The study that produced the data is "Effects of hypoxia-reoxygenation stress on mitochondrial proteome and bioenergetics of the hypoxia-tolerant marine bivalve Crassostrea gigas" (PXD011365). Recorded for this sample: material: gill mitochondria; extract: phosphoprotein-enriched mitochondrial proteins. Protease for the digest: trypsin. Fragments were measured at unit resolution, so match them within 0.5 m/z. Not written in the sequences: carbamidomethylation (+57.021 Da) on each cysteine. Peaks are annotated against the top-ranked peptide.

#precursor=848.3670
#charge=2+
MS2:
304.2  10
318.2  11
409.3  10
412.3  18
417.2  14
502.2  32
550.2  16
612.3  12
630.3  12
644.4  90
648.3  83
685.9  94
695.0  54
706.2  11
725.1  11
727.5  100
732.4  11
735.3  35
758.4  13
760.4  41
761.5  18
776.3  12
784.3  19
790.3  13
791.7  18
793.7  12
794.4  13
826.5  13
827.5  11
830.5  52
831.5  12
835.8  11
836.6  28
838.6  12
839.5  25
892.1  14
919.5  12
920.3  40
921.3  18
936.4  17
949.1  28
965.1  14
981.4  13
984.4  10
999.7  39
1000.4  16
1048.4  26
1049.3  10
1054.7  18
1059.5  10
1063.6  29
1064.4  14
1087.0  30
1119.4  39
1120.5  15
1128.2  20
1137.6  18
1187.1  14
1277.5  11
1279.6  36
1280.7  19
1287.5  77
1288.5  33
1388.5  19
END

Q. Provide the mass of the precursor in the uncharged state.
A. 1694.719 Da [(m/z − 1.00728) × 2].

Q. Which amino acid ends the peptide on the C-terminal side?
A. R, that is, arginine.

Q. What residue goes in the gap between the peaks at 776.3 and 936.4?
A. A gap of 160.1 fits cysteine (C) with carbamidomethylation, residue mass 160.0.

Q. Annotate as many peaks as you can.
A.
  304.2 y2
  550.2 y4
  760.4 y6
  920.3 y7
  1048.4 y8
  1119.4 y9
  1287.5 y11
  644.4 y11++
  1388.5 y12
  695.0 y12++
  648.3 b6
  776.3 b7
  936.4 b8
  1277.5 b11
  630.3 b6-H2O
  839.5 parent-H2O++
  761.5 y6 isotope
  921.3 y7 isotope
  1049.3 y8 isotope
  1120.5 y9 isotope
  1288.5 y11 isotope

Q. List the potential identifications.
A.
1. FCTPAAQCPIMDER (near certain)

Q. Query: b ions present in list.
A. b6, b7, b8 and b11.

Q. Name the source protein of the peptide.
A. phosphoenolpyruvate carboxykinase (GTP) (A0A8W8KGD5), residues 443 to 456 (shared; other genes: 3).

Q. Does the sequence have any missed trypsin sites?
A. Missed cleavages: none.

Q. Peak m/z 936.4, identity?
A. What appears at m/z 936.4 is b8, namely the first 8 residues (FCTPAAQC), charge 1+.